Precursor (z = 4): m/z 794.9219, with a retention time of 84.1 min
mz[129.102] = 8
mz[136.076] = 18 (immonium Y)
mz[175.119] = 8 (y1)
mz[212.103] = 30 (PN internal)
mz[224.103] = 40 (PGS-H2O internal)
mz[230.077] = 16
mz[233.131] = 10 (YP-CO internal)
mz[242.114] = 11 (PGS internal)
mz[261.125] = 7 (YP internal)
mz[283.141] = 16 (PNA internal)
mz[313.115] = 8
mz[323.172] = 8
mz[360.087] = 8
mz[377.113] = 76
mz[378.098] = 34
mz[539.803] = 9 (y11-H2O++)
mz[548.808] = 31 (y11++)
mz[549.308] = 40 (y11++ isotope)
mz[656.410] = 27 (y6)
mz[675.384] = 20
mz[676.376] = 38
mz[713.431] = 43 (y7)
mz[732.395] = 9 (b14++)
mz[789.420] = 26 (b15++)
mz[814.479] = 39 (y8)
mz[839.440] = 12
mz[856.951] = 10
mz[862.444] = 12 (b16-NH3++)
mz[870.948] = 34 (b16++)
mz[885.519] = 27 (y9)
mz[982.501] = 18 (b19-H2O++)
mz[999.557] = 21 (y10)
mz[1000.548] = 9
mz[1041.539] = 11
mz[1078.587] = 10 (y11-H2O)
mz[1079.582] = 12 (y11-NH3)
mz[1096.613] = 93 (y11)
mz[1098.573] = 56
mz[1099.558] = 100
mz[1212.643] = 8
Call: DKTGGQIVITHEIANYPGSVPNATGPSLIAR
Estimated probability: 90%
Modified residues: none; Theoretical neutral mass: 3175.6626 Da; Precursor mass error: -1.3 ppm; Intensity explained: 58%; Bond coverage: 10 of 30; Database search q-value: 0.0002; Protein match: Thioredoxin reductase (trxB3, Q185M7); Organism: Clostridioides difficile; Observed mass: 3175.658 Da

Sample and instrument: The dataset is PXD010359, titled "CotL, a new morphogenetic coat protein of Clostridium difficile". The sample derives from Clostridioides difficile 630. Sample details: strain: 630; material: spores; extract: total spore proteins, urea 8 M. For digestion, trypsin was used. Instrument: Q Exactive HF; fragmentation: HCD.